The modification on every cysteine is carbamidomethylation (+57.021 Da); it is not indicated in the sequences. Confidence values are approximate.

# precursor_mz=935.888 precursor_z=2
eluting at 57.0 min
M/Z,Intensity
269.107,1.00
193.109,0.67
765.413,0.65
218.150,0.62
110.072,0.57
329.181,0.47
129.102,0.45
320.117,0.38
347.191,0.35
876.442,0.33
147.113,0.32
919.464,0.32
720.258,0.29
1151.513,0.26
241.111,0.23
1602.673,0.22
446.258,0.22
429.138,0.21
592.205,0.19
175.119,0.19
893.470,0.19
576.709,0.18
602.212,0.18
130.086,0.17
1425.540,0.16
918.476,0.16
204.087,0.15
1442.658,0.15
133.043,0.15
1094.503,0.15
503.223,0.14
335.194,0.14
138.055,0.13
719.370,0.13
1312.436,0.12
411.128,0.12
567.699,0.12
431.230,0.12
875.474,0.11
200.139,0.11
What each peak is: y1 +K = 147.113, y2 +A = 218.150, y3 +E = 347.191, y4 +V = 446.258, y6 +CL = 719.370, y10 = 1094.503, y11 +G = 1151.513, y13 +YQ = 1442.658, y14 +C = 1602.673, b2 +HM = 269.107, b3 +C = 429.138, b4 +Y = 592.205, b5 +Q = 720.258, b10²⁺ = 576.709, b11 +C = 1312.436, b12 +L = 1425.540, y1-H2O = 129.102, y1-NH3 = 130.086, y2-H2O = 200.139, y3-H2O = 329.181, b3-H2O = 411.128, b10-H2O²⁺ = 567.699, a2 = 241.111, imm(H) = 110.072, imm(C(cam)) = 133.043
Best candidate: HMCYQGGCGTCLVEAK
Confidence: confident, 99%
Modifications: only the fixed ones; Calculated mass: 1869.7630 Da; Explained intensity: 64%; Cleavages seen: 11 of 15; Protein match: FAD-binding PCMH-type domain-containing protein (DPMN_053546, A0A9D4CMA9); Neutral mass: 1869.761 Da

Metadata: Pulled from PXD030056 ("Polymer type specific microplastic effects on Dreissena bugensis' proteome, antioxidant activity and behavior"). Derived from Dreissena rostriformis bugensis. Digest: trypsin. Mass spectrometer used: Q Exactive HF-X.